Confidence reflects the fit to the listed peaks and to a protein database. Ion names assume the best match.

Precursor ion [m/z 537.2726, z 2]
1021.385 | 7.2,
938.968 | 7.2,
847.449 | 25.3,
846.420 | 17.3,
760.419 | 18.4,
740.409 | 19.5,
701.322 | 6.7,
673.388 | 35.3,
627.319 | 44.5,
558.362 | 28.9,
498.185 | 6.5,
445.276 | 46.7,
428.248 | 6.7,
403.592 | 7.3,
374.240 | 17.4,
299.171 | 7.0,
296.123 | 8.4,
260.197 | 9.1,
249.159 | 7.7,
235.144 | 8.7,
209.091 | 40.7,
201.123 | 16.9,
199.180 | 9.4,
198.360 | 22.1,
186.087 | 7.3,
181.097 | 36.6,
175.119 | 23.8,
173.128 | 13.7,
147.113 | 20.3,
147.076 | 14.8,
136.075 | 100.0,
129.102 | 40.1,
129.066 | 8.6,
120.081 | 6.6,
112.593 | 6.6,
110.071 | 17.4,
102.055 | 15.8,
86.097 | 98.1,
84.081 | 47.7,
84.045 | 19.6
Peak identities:
* 147.113 = y1 +K
* 260.197 = y2 +L
* 374.240 = y3 +N
* 445.276 = y4 +A
* 558.362 = y5 +I
* 673.388 = y6 +D
* 760.419 = y7 +S
* 847.449 = y8 +S
* 129.102 = y1-H2O
* 428.248 = y4-NH3
* 209.091 = b2-H2O
* 296.123 = b3-H2O
* 498.185 = b5-H2O
* 102.055 = a1
* 186.087 = int(AN)
* 299.171 = int(IAN)
* 84.045 = Imm-E-H2O
* 84.081 = Imm-K-NH3
* 86.097 = Imm-L/I
Peptide: EPSSDIANLK [0.90]
Formula: C45H76N12O18; Monoisotopic mass: 1072.5401 Da; Mass error: -8.8 ppm; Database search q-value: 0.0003; Neutral mass: 1072.531 Da

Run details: Sample organism: Schistosoma mansoni. Recorded for this sample: material: esophageal fragment of adult worm; time: adult, 45 days after mouse infection. Digestion enzyme: trypsin. MS instrument: Q Exactive HF.